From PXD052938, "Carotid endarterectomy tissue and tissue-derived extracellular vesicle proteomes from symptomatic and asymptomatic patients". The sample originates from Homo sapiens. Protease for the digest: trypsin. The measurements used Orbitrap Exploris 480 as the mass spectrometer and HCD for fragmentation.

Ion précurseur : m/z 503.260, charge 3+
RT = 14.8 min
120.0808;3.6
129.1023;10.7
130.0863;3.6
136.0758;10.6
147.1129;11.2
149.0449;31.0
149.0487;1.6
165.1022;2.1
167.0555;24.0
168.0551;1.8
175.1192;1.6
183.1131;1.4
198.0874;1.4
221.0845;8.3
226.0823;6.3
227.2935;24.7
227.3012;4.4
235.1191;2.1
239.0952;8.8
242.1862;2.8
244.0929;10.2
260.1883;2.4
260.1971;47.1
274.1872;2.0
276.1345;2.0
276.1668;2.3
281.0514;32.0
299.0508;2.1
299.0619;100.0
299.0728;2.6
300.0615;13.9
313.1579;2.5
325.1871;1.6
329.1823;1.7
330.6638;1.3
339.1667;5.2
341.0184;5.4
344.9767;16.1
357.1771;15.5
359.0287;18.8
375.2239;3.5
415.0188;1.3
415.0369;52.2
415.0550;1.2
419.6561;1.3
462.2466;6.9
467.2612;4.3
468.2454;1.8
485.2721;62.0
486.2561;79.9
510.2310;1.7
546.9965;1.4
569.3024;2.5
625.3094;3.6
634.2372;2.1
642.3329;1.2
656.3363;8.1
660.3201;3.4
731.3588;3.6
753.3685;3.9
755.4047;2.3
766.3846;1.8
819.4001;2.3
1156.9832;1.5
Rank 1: HPAGVYQVSGLHN(+0.98)K
Confidence: good
Chemical formula: C67H102N20O20
Calculated mass: 1506.7579 Da
Share of listed intensity explained: 10%
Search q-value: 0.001
Organism: Homo sapiens
Measured neutral mass: 1506.758 Da
Residues whose order the peaks leave open: H1-P2, A3-V5, G10-N13
Peak assignments:
120.0808;3.6 unknown
129.1023;10.7 y1-H2O+
130.0863;3.6 y1-NH3+
136.0758;10.6 Imm-Y
147.1129;11.2 y1+
149.0449;31.0 unknown
149.0487;1.6 unknown
165.1022;2.1 unknown
167.0555;24.0 unknown
168.0551;1.8 unknown
175.1192;1.6 unknown
183.1131;1.4 unknown
198.0874;1.4 unknown
221.0845;8.3 unknown
226.0823;6.3 unknown
227.2935;24.7 unknown
227.3012;4.4 unknown
235.1191;2.1 b2+
239.0952;8.8 unknown
242.1862;2.8 unknown
244.0929;10.2 unknown
260.1883;2.4 unknown
260.1971;47.1 unknown
274.1872;2.0 unknown
276.1345;2.0 unknown
276.1668;2.3 unknown
281.0514;32.0 unknown
299.0508;2.1 unknown
299.0619;100.0 unknown
299.0728;2.6 unknown
300.0615;13.9 unknown
313.1579;2.5 b6++
325.1871;1.6 unknown
329.1823;1.7 unknown
330.6638;1.3 unknown
339.1667;5.2 unknown
341.0184;5.4 unknown
344.9767;16.1 unknown
357.1771;15.5 unknown
359.0287;18.8 unknown
375.2239;3.5 unknown
415.0188;1.3 unknown
415.0369;52.2 unknown
415.0550;1.2 unknown
419.6561;1.3 unknown
462.2466;6.9 b5+
467.2612;4.3 unknown
468.2454;1.8 unknown
485.2721;62.0 unknown
486.2561;79.9 unknown
510.2310;1.7 unknown
546.9965;1.4 unknown
569.3024;2.5 y5+
625.3094;3.6 b6+
634.2372;2.1 unknown
642.3329;1.2 unknown
656.3363;8.1 y6+
660.3201;3.4 unknown
731.3588;3.6 unknown
753.3685;3.9 b7+
755.4047;2.3 y7+
766.3846;1.8 unknown
819.4001;2.3 unknown
1156.9832;1.5 unknown